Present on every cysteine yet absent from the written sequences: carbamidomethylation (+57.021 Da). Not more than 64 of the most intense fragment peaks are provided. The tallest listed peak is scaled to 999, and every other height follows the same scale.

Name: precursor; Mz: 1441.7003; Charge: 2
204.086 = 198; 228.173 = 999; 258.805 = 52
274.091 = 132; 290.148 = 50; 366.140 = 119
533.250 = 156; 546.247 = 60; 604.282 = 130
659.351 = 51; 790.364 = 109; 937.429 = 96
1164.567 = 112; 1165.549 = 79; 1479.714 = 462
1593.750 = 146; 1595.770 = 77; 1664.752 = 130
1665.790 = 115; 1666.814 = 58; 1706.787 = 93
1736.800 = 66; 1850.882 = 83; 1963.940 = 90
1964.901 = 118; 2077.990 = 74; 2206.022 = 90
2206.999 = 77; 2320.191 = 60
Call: SDFTLLELNNAANPAFNLFWAGWDR - 90%
PTMs: none
Theoretical neutral mass: 2881.3824 Da
Precursor mass error: +1.3 ppm
Cleavages seen: 10 of 24
Species: Achromobacter lyticus
Neutral mass: 2881.386 Da
Residues whose order the peaks leave open: S1-L6, E7-L8, N9-A12, P14-F16, N17-L18, G22-W23, D24-R25
Fragment matches:
204.086 = 198 ?; 228.173 = 999 ?; 258.805 = 52 ?
274.091 = 132 ?; 290.148 = 50 y2; 366.140 = 119 ?
533.250 = 156 y4; 546.247 = 60 b5-H2O; 604.282 = 130 y5
659.351 = 51 b6-H2O; 790.364 = 109 y6; 937.429 = 96 y7
1164.567 = 112 y9; 1165.549 = 79 ?; 1479.714 = 462 y12
1593.750 = 146 y13; 1595.770 = 77 ?; 1664.752 = 130 ?
1665.790 = 115 ?; 1666.814 = 58 ?; 1706.787 = 93 ?
1736.800 = 66 ?; 1850.882 = 83 ?; 1963.940 = 90 y17
1964.901 = 118 ?; 2077.990 = 74 ?; 2206.022 = 90 y19
2206.999 = 77 ?; 2320.191 = 60 ?

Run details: Source species: Homo sapiens. Cleavage enzyme: trypsin. How were the ions fragmented? By HCD.